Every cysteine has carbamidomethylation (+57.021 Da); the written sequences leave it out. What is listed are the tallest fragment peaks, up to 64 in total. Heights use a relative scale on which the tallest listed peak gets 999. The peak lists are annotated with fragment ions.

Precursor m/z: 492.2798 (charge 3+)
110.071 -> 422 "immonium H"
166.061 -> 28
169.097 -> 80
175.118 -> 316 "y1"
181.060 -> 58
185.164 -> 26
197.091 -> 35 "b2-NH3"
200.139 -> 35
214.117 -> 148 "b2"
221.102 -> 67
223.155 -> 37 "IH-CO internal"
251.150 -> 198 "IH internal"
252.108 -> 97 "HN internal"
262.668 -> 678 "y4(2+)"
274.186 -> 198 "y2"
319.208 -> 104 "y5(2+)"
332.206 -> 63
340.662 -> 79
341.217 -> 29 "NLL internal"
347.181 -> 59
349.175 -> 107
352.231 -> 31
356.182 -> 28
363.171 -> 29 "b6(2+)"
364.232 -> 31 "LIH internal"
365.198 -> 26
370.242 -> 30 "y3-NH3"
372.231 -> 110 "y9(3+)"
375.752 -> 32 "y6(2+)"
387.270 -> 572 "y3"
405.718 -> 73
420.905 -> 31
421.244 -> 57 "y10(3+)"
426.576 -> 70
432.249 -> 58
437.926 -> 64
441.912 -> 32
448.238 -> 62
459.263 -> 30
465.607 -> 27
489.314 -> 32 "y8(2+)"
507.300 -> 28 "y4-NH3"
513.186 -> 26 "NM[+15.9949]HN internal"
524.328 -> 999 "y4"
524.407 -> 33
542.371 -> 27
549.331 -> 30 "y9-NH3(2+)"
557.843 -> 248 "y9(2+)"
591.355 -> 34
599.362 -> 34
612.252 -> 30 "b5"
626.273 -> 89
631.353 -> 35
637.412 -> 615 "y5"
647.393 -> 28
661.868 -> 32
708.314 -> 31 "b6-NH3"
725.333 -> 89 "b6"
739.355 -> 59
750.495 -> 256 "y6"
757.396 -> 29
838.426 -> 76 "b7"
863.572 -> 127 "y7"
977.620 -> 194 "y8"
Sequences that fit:
  VNM[+15.9949]HNLLIHLVR	99%
Elemental formula: C65H111N21O16S; Theoretical neutral mass: 1473.8238 Da; Precursor mass error: -4.2 ppm; Explained intensity: 79%; Bonds covered: 10 of 11; Residues the ladder does not order: V1-N2

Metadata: Source species: Homo sapiens. Digestion of the proteins employed trypsin. Fragmentation: HCD.